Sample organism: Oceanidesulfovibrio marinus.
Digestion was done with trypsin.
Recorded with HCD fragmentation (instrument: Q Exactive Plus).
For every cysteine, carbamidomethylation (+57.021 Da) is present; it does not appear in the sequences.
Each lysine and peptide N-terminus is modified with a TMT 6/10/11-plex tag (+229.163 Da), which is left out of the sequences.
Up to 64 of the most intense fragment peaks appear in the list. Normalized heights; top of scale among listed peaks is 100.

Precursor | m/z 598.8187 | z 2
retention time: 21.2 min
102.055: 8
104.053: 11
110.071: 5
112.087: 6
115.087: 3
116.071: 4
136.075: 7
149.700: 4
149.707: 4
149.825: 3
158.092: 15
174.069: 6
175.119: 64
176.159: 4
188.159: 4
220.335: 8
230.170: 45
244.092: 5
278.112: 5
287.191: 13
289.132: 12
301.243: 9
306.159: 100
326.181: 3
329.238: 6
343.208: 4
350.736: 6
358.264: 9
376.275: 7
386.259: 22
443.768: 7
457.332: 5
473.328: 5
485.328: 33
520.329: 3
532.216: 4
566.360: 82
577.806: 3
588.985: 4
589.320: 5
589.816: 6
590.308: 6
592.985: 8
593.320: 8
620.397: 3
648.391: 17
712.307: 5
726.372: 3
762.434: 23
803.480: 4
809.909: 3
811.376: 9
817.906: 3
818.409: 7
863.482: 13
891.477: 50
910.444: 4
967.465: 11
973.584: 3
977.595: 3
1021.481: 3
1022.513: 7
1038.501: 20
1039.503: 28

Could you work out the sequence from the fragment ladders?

Precursor neutral mass is 1195.623 Da (m/z 598.8187, charge state 2+).

y ions, from the C-terminus, starting at water plus a proton (19.018):
y1 175.119: +156.101 = R
y2 306.159: +131.040 = M
y? 712.307: +406.148 = an unassigned stretch
y? 811.376: +99.069 = V
y? 910.444: +99.068 = V
Last y ion to MH+: 286.19 = G with the terminal +229.16

The b series goes from the N-terminus, and its starting value is a proton (1.007):
b1 287.191: +286.184 = G with the terminal +229.16
b2 386.259: +99.068 = V
b3 485.328: +99.069 = V
b4 648.391: +163.063 = Y
b5 762.434: +114.043 = N
b6 891.477: +129.043 = E
b7 1022.513: +131.036 = M
From the last b ion to the whole peptide (MH+ - H2O): 156.11 = R

Peptide: GVVYNEMR | calculated mass: 1195.622 Da.

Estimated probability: 0.99
Fragment matches:
imm. E 102.06
imm. M 104.05
imm. R-NH3 112.09
imm. Y 136.08
y1-NH3 158.09
y1 175.12
whole tag 230.17
internal NE 244.09
internal YN 278.11
b1 287.19
y2-NH3 289.13
y2 306.16
a2 358.26
b2 386.26
a3 457.33
b3 485.33
y4-NH3 532.22
prec-H2O++ 589.82
prec-NH3++ 590.31
a4 620.40
b4 648.39
y5 712.31
b5 762.43
y6 811.38
a6 863.48
b6 891.48
y7 910.44
b7 1022.51